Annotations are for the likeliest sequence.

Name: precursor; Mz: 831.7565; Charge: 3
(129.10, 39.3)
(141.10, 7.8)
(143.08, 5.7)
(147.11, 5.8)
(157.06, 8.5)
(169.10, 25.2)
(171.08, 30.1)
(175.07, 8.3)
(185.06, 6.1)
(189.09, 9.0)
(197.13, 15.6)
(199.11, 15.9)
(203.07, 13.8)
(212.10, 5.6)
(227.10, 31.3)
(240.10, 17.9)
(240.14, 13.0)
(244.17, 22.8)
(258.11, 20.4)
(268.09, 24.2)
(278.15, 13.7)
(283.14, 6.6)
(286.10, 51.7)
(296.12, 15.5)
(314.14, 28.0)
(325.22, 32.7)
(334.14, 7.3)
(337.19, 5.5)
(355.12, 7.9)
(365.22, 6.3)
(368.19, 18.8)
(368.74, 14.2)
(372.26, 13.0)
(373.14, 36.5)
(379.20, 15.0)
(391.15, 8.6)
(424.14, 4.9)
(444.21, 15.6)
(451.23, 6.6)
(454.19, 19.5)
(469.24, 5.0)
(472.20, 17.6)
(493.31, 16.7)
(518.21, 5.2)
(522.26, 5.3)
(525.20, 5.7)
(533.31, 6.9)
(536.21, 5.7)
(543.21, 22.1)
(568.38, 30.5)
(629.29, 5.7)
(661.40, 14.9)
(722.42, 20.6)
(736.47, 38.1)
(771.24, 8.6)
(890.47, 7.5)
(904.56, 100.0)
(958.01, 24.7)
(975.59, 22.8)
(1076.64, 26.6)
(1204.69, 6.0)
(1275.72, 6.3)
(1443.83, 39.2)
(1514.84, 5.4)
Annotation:
147.11  y1
244.17  y2
372.26  y3
568.38  y5
736.47  y7
368.74  y7²⁺
904.56  y9
975.59  y10
1076.64  y11
1204.69  y12
1275.72  y13
1443.83  y15
722.42  y15²⁺
958.01  y20²⁺
203.07  b2
391.15  b4
129.10  y1-H2O
185.06  b2-H2O
286.10  b3-H2O
373.14  b4-H2O
175.07  a2
141.10  int(AP-CO)
143.08  int(AA)
169.10  int(AP)
171.08  int(ST-H2O)
189.09  int(ST)
197.13  int(PV)
199.11  int(TP)
227.10  int(PE)
240.14  int(APA)
296.12  int(PES-H2O)
314.14  int(PES)
325.22  int(PVK)
337.19  int(APAP)
365.22  int(PAPV)
368.19  int(PAAQ)
469.24  int(PAAQT)
472.20  int(PESSA)
493.31  int(PAPVK)
533.31  int(PAPAPV)
Peptide call: DSTSSTPESSAPAAQTAPAPAPVKPK 0.99
Modifications: none; Formula: C106H173N29O40; Precursor error: +3.3 ppm; Bond coverage: 14 of 25; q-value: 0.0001; From protein: ubiquitinyl hydrolase 1 (NCU04333, Q7S728); Organism: Neurospora crassa; Residues whose order the peaks leave open: D1-S2, T3-S4, S5-T6, P7-A11, P12-A13, P18-A19, P20-A21, P22-V23

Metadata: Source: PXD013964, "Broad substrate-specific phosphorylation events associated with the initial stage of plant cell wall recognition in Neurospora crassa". The sample under study is from Neurospora crassa. The sample: strain: FGSC 2489; genotype: wild type; medium: Vogel's salts, pre-grown on 2% sucrose; treatment: D-xylose; dose: 2 mM; time: 2 minute. Peptides were produced with trypsin as the protease. Recorded on Q Exactive.